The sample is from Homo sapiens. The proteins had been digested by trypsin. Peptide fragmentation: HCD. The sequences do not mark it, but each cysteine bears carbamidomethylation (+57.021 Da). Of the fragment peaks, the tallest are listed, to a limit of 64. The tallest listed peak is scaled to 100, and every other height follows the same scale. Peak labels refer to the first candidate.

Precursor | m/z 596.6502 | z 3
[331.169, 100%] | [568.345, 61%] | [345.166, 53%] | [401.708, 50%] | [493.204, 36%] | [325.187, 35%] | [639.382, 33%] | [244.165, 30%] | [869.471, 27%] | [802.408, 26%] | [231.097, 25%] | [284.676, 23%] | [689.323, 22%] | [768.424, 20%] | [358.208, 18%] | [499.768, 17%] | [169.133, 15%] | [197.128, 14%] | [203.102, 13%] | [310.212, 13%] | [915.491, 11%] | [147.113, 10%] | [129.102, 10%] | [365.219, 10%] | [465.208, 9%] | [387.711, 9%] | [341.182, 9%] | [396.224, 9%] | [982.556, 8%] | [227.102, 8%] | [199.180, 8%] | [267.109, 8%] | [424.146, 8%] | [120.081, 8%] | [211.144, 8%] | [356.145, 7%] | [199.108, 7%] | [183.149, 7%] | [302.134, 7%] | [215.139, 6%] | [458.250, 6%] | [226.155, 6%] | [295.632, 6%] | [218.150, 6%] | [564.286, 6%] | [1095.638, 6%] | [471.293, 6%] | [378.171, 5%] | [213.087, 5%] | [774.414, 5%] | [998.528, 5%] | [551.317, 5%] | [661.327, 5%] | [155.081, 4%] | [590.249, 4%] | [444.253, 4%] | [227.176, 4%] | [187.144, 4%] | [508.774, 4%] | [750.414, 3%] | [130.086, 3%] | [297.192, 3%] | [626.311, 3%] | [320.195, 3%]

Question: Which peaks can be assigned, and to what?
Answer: y1 +K = 147.113; y2 +P = 244.165; y3 +N = 358.208; y4 +L = 471.293; b2 +PE = 227.102; b3 +E = 356.145; b4 +H = 493.204; b5 2+ +P = 295.632; b6 +V = 689.323; b6 2+ = 345.166; b7 +L = 802.408; b7 2+ = 401.708; b8 +L = 915.491; b8 2+ = 458.250; b9 2+ +T = 508.774; y1-H2O = 129.102; y1-NH3 = 130.086; y2-H2O = 226.155; y3-NH3 = 341.182; y12-H2O 2+ = 639.382; b9-H2O = 998.528; b9-H2O 2+ = 499.768; b10-H2O 2+ = 564.286; a2 = 199.108; a4 = 465.208; a6 = 661.327; a7 = 774.414; int. PV-CO = 169.133; int. LT-CO = 187.144; int. PV = 197.128; int. LL-CO = 199.180; int. TE-CO = 203.102; int. TE-H2O = 213.087; int. LT = 215.139; int. LL = 227.176; int. TE = 231.097; int. EH = 267.109; int. TEA = 302.134; int. PVL = 310.212; int. LNP = 325.187

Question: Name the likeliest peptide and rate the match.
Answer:
1) PEEHPVLLTEATLNPK | 90%